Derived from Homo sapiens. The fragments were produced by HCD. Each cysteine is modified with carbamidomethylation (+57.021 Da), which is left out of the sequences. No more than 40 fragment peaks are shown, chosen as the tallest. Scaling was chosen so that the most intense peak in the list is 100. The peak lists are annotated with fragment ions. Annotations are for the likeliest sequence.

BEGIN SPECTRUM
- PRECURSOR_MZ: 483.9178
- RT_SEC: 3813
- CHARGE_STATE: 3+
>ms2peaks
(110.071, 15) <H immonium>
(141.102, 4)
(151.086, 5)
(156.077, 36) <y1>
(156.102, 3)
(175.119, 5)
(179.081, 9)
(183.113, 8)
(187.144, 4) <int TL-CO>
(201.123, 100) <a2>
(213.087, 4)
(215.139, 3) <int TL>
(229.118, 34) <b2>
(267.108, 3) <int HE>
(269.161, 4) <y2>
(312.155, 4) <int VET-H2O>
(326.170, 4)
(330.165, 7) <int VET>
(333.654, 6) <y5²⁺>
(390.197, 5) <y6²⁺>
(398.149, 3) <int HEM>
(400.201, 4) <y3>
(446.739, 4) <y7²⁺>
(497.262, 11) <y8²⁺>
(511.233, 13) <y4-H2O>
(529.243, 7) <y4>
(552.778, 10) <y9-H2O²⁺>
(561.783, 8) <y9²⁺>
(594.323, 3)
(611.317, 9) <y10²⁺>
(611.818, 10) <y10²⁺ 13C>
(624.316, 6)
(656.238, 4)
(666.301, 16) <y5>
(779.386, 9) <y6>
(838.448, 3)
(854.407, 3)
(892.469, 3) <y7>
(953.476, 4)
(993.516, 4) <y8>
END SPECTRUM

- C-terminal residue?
  Histidine, i.e. H.

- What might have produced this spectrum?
  DLVETLLHEMIH
Confidence in the match: confident, 99%

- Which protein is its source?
  DNA-dependent metalloprotease SPRTN (SPRTN, Q9H040), residues 104 to 115.

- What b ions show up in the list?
  b2.